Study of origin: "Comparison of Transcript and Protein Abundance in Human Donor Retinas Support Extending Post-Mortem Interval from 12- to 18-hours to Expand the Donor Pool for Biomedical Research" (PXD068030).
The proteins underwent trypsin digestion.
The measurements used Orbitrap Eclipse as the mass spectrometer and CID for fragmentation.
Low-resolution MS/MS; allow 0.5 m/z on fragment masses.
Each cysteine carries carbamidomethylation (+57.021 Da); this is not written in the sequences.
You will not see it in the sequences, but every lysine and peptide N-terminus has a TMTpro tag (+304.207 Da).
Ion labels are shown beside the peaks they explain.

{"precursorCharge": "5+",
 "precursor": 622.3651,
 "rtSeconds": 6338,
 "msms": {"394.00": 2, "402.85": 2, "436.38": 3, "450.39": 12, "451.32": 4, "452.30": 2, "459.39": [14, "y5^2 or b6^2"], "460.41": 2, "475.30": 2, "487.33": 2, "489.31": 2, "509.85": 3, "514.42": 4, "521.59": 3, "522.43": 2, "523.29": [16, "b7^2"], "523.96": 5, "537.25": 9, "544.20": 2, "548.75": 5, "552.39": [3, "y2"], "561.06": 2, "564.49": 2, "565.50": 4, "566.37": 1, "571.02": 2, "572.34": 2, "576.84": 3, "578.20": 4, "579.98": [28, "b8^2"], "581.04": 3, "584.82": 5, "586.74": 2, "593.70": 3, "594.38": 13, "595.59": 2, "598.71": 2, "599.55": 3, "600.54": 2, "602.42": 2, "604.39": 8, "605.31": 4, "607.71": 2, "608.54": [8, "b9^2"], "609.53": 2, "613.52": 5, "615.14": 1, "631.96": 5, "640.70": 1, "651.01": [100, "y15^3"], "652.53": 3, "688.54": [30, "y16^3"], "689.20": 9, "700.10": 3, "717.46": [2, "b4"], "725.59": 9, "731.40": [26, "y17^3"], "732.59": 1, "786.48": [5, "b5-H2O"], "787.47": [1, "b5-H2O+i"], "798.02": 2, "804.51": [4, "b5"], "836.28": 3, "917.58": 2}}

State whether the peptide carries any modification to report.
The answer is no.

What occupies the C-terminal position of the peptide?
Lysine, K.

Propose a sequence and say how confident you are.
ALLDSLQLGPDSLTVHLIHEVTK [very high, 99%]

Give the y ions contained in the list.
y2, y15, y16 and y17.

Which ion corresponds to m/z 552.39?
mz=552.39; ion=y2; description=the last 2 residues (TK), charge 1+

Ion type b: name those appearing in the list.
b4, b5, b7, b8 and b9.